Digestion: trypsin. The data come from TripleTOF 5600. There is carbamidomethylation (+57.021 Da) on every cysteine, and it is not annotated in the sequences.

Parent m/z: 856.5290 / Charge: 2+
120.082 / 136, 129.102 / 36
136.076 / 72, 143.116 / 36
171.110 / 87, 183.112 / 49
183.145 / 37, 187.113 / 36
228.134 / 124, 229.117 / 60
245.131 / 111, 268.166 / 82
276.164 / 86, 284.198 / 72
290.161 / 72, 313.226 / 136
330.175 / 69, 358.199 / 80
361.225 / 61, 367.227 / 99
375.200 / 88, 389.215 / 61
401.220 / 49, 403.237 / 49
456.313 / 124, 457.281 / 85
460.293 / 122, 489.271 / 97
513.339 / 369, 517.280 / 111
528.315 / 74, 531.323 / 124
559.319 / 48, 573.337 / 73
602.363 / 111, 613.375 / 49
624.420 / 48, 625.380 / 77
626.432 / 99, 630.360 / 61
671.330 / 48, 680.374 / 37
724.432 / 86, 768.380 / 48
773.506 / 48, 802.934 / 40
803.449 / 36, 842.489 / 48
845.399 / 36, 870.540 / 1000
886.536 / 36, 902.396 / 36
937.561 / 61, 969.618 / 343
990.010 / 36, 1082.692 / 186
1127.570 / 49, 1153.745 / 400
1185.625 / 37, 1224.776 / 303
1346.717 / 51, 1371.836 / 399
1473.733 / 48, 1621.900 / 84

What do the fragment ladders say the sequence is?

The precursor at m/z 856.5290, charge 2+, has a neutral mass of 1711.043 Da.

y series, C-terminal residue first, counted from water plus a proton (19.018):
y 456.313: +437.295 = a stretch that the mass alone does not identify
y 513.339: +57.026 = G
y 626.432: +113.093 = L/I
y 773.506: +147.074 = F
y 870.540: +97.034 = P
y 969.618: +99.078 = V
y 1082.692: +113.074 = L/I
y 1153.745: +71.053 = A
y 1224.776: +71.031 = A
y 1371.836: +147.060 = F
Remainder from the last y ion to MH+: 340.21 = a stretch that the mass alone does not identify

b series | from N-terminus | start H+ (1.007):
b2 171.110: +170.103 = possibly A + V, or G + L/I
b3 228.134: +57.024 = G
b 559.319: +331.185 = a stretch that the mass alone does not identify
b 630.360: +71.041 = A

The complement of y 1371.836 lies 113.09 from b 228.134: L/I

Result: (170.103 Da)GLFAALVPFLG(437.295 Da), incomplete where a mass is shown. Any L could be I.

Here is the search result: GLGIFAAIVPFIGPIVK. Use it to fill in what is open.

The gap of 170.103 is GL, calculated 170.106.
The gap of 437.295 is PIVK, calculated 437.300.
The peptide's calculated mass is 1711.044 Da.

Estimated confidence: 0.99
Assignments: 456.31 = y4 | 513.34 = y5 | 626.43 = y6 | 773.51 = y7 | 870.54 = y8 | 969.62 = y9 | 1082.69 = y10 | 1153.75 = y11 | 1224.78 = y12 | 1371.84 = y13 | 171.11 = b2 | 228.13 = b3 | 559.32 = b6 | 630.36 = b7 | 129.10 = y1-H2O | 143.12 = a2 | 602.36 = a7 | 268.17 = IGP internal | 284.20 = LGI internal | 389.22 = GIFA internal | 457.28 = IVPF internal | 120.08 = imm. F